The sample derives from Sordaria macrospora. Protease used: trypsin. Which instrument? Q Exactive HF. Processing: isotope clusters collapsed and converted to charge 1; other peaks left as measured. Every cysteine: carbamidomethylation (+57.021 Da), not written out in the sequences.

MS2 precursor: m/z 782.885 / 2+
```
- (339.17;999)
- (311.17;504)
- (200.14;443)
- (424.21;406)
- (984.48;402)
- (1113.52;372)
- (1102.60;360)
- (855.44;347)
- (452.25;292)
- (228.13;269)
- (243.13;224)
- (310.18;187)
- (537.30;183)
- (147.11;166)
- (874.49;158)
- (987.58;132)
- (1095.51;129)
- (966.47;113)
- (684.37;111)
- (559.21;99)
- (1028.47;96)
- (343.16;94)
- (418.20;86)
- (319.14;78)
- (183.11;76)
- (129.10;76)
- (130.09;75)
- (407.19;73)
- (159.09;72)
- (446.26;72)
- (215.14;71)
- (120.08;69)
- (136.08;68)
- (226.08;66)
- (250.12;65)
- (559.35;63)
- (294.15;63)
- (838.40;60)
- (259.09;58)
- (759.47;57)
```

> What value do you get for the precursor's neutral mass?
By the relation M = (m/z − 1.00728) × 2, M is 1563.755 Da.

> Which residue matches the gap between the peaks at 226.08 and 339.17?
Observed 113.09, residue mass 113.08, matched to leucine or isoleucine (L/I).

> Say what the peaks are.
147.11 [y1 +K], 310.18 [y2 +Y], 537.30 [y4 +IN], 684.37 [y5 +F], 855.44 [y7 +GN], 984.48 [y8 +E], 1113.52 [y9 +E], 226.08 [b2 +[Gln->pyro-Glu]-QN], 339.17 [b3 +L], 452.25 [b4 +L], 1028.47 [b9], 129.10 [y1-H2O], 130.09 [y1-NH3], 407.19 [y3-NH3], 838.40 [y7-NH3], 966.47 [y8-H2O], 1095.51 [y9-H2O], 311.17 [a3], 200.14 [int(NL-CO)], 215.14 [int(LE-CO)], 228.13 [int(NL)], 243.13 [int(LE)], 259.09 [int(EE)], 319.14 [int(GNF)], 120.08 [F immonium], 136.08 [Y immonium]

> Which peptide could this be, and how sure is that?
[Gln->pyro-Glu]-QNLLEEGNFINYK (near certain, 99%)

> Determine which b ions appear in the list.
b2, b3, b4 and b9.